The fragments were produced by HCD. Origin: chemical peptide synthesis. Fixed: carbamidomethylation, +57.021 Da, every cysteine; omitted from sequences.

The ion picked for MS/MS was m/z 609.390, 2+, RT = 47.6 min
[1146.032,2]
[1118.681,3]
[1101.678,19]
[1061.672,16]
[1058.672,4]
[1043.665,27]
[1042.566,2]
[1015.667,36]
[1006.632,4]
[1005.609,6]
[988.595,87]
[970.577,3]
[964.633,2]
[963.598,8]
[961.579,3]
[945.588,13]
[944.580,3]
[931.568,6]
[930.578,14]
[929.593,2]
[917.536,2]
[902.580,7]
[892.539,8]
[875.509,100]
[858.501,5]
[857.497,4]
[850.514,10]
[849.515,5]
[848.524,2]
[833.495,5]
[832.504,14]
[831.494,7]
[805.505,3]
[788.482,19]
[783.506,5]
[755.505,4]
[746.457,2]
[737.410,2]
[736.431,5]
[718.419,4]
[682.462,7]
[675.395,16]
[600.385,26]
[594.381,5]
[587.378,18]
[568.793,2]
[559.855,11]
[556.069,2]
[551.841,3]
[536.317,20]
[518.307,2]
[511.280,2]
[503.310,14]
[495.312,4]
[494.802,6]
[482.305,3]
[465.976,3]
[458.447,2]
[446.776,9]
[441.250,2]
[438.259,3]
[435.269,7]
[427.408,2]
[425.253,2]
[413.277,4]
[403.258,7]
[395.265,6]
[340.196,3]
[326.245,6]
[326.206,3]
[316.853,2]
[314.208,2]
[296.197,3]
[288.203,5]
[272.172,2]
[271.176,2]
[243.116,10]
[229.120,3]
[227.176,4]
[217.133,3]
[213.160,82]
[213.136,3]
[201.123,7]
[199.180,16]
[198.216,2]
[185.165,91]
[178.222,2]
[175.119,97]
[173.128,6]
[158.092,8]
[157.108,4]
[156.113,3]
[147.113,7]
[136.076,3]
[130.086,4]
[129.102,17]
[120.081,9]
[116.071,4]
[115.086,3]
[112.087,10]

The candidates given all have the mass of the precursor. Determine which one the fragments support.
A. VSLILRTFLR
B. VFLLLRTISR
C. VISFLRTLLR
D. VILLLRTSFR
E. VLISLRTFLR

Best fit: E

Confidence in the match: 99%
Assigned peaks:
112.087,R-NH3 immonium
120.081,F immonium
157.108,y1-H2O
158.092,y1-NH3
173.128,internal IS-CO
175.119,y1
185.165,a2
199.180,internal LI-CO
201.123,internal IS
213.160,b2
227.176,internal LI
271.176,y2-NH3
288.203,y2
296.197,internal LIS-H2O
314.208,internal LIS
326.245,b3
395.265,b4-H2O
403.258,y6++
413.277,b4
435.269,y3
438.259,y7-NH3++
446.776,y7++
494.802,y8-NH3++
503.310,y8++
518.307,y4-H2O
536.317,y4
559.855,y9++
600.385,prec-H2O++
675.395,y5-NH3
682.462,b6
783.506,b7
788.482,y6-NH3
805.505,y6
875.509,y7-NH3
892.539,y7
902.580,a8
930.578,b8
988.595,y8-NH3
1005.609,y8
1015.667,a9
1043.665,b9
1101.678,y9-NH3